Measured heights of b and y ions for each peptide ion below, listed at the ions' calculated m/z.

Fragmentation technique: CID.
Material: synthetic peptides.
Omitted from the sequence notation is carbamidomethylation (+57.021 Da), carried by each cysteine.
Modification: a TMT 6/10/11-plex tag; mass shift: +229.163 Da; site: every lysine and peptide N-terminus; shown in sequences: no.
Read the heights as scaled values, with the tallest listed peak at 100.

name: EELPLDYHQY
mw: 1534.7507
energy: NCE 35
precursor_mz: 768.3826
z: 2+
mz: [310.140,359.213,447.199,488.255,601.339,610.262,613.816,677.846,725.289,811.476,926.503,935.426,1048.510,1089.567,1226.625]
intensity: [4,2,8,7,16,28,23,100,3,7,84,8,2,40,14]
annotation: ["y2","b1","y3","b2","b3","y4","b8++","b9++","y5","b5","b6","y7","y8","b7","b8"]

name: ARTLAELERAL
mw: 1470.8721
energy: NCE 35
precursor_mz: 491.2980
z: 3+
mz: [229.158,279.682,359.240,371.742,436.264,557.327,558.356,601.367,671.440,730.409,801.446,914.531]
intensity: [14,7,36,7,93,100,14,57,7,29,21,7]
annotation: ["b2++","b3++","y3","b5++","b6++","b8++","b3","y5","b4","y6","y7","y8"]

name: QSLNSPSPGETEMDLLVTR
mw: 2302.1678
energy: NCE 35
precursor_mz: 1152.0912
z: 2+
mz: [358.229,375.235,445.261,488.319,539.284,558.345,601.403,603.805,672.388,680.842,716.430,724.359,759.420,816.401,847.471,856.473,873.422,943.505,976.513,1040.557,1077.561,1097.579,1206.604,1226.621,1263.625,1327.669,1360.678,1447.710,1456.712,1544.762,1587.752,1631.795,1702.779,1745.837,1815.863,1858.922,1928.947,1945.953]
intensity: [14,4,20,5,1,22,94,2,69,4,13,2,60,2,26,5,3,51,21,2,37,7,6,23,9,11,68,14,15,100,7,36,54,25,5,9,10,18]
annotation: ["b1","y3","b2","y4","y9++","b3","y5","y10++","b4","y12++","y6","y13++","b5","y15++","y7","b6","y16++","b7","y8","b8","y9","b9","y10","b10","y11","b11","y12","y13","b12","y14","b13","y15","b14","y16","b15","y17","b16","y18"]

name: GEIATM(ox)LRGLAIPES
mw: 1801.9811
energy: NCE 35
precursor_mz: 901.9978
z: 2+
mz: [287.192,332.145,416.234,445.229,529.318,559.315,587.826,600.355,644.368,679.887,686.372,701.403,736.429,784.955,842.473,848.439,849.477,955.557,961.523,1102.593,1117.624,1203.640,1274.677,1287.729,1358.766,1387.761,1471.850]
intensity: [1,17,13,3,9,3,1,9,7,39,1,5,100,7,5,7,26,4,2,2,3,4,5,2,4,4,28]
annotation: ["b1","y3","b2","y4","b3","b8++","b9++","b4","b10++","b11++","y7","b5","b12++","b13++","y8","b6","b14++","y9","b7","y10","b8","y11","y12","b10","b11","y13","b12"]

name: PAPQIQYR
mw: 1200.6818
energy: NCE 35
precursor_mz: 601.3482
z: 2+
mz: [175.119,327.223,338.182,398.260,402.722,466.241,495.313,579.325,623.371,707.383,736.456,804.436,864.514,875.473,1027.577]
intensity: [4,2,9,64,1,6,2,20,47,4,36,100,55,16,23]
annotation: ["y1","b1","y2","b2","y6++","y3","b3","y4","b4","y5","b5","y6","b6","y7","b7"]

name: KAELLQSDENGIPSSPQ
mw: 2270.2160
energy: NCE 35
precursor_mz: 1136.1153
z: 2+
mz: [331.161,515.246,587.428,628.330,658.465,672.400,685.352,736.922,787.508,793.943,822.454,878.996,900.592,927.522,928.437,971.038,1013.676,1014.554,1063.081,1141.734,1228.767,1343.793,1472.836,1586.879,1643.901,1756.984,1941.069]
intensity: [1,36,3,1,2,15,1,5,6,9,55,100,6,2,4,6,10,22,3,4,3,16,5,6,6,99,1]
annotation: ["y3","y5","b1","y6","b2","b8++","y7","b9++","b3","b10++","b11++","b12++","b4","b13++","y9","b14++","b5","b15++","b16++","b6","b7","b8","b9","b10","b11","b12","b14"]

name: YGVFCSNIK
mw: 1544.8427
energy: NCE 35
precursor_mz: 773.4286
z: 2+
mz: [376.276,393.234,450.255,489.360,549.323,603.403,690.435,696.392,850.465,856.422,943.455,997.534,1057.497,1096.602,1153.624,1170.582]
intensity: [40,22,41,16,54,14,38,39,46,20,11,100,39,14,69,37]
annotation: ["y1","b1","b2","y2","b3","y3","y4","b4","y5","b5","b6","y6","b7","y7","y8","b8"]

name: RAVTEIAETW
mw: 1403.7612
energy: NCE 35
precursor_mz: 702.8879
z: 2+
mz: [205.097,306.145,386.271,393.737,450.279,457.308,485.798,506.225,550.319,556.377,600.843,619.309,657.424,786.467,849.399,899.551,970.588,1099.631,1200.679]
intensity: [3,16,3,14,12,3,21,5,100,8,86,3,3,13,2,15,18,32,9]
annotation: ["y1","y2","b1","b5++","b6++","b2","b7++","y4","b8++","b3","b9++","y5","b4","b5","y7","b6","b7","b8","b9"]

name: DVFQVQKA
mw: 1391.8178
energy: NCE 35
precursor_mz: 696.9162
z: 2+
mz: [345.197,444.266,447.313,575.371,591.334,652.392,674.440,719.393,802.498,818.461,946.520,949.567,1048.635]
intensity: [56,31,26,40,32,100,45,43,31,32,19,49,33]
annotation: ["b1","b2","y2","y3","b3","b7++","y4","b4","y5","b5","b6","y6","y7"]

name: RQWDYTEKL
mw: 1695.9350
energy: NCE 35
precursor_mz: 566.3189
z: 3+
mz: [257.669,350.708,360.229,386.271,408.222,489.360,489.753,514.330,540.277,604.799,618.402,719.450,783.427,815.436,882.513]
intensity: [1,2,1,2,100,17,6,2,4,11,9,11,1,3,38]
annotation: ["b2++","b3++","y4++","b1","b4++","y2","b5++","b2","b6++","b7++","y3","y4","b8++","b4","y5"]

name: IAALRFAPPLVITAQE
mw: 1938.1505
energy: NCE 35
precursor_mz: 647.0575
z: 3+
mz: [276.119,347.156,414.291,448.204,485.328,486.813,535.340,561.288,598.413,640.408,660.356,689.942,746.484,797.008,798.959,832.527,896.556,967.546,972.619]
intensity: [9,3,4,12,1,18,3,15,14,7,3,77,100,51,3,74,23,7,1]
annotation: ["y2","y3","b2","y4","b3","b7++","b8++","y5","b4","b10++","y6","b11++","b12++","b13++","y15++","b14++","b15++","y9","b7"]

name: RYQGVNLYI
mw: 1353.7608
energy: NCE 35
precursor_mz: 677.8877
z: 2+
mz: [295.165,386.271,417.245,474.267,522.292,530.809,549.335,612.340,621.361,734.415,806.441,833.483,947.526,1060.610,1223.673]
intensity: [6,3,3,58,11,100,1,95,46,2,1,8,10,19,2]
annotation: ["y2","b1","b5++","b6++","y4","b7++","b2","b8++","y5","b4","y7","b5","b6","b7","b8"]

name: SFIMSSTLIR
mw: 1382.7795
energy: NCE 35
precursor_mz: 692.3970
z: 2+
mz: [288.203,317.202,401.287,404.223,460.765,464.271,502.335,534.299,577.355,589.367,676.399,708.395,795.427,807.439,882.459,920.523,983.507,1067.592,1096.591,1209.675]
intensity: [6,44,6,1,3,67,12,2,99,18,45,68,38,100,21,72,49,73,53,54]
annotation: ["y2","b1","y3","y7++","y8++","b2","y4","y9++","b3","y5","y6","b4","b5","y7","b6","y8","b7","y9","b8","b9"]

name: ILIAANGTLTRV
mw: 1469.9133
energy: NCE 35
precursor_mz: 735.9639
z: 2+
mz: [343.254,456.338,488.319,564.840,569.422,589.367,640.460,646.388,677.424,711.497,760.431,825.540,831.468,882.561,902.505,983.609,1015.589,1096.693,1128.674,1197.740]
intensity: [50,52,2,2,50,15,38,20,65,20,15,12,35,8,80,15,65,5,100,5]
annotation: ["b1","b2","y4","y11++","b3","y5","b4","y6","b11++","b5","y7","b6","y8","b7","y9","b8","y10","b9","y11","b10"]